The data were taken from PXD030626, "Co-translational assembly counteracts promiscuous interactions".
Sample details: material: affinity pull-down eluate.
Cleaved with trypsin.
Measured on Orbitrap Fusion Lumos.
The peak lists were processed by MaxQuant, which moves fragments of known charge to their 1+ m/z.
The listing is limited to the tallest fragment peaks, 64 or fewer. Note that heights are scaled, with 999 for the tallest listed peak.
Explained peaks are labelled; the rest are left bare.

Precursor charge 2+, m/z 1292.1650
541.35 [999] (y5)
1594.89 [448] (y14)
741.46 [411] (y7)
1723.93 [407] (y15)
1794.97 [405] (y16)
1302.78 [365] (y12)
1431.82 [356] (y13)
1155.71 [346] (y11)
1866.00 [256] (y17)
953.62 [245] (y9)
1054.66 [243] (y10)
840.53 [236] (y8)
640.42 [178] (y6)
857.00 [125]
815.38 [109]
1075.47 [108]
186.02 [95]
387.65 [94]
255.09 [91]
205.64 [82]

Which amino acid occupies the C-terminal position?
Arginine [R].

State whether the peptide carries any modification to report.
The answer is no.

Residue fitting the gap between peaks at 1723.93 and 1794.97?
The residue mass of alanine (A) is 71.04, which matches the gap of 71.04.

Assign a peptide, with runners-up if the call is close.
LTGTESEAAEYEFTTLVTVPGVIR [99%]

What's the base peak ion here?
That's y5 at m/z 541.35, in other words the last 5 residues (PGVIR), charge 1+.

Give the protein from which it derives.
Ribosome-interacting GTPase 1 (RBG1, P39729), residues 85 to 108.

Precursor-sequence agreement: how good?
The theoretical value, m/z 1292.1631, yields a relative error of +1.5 ppm.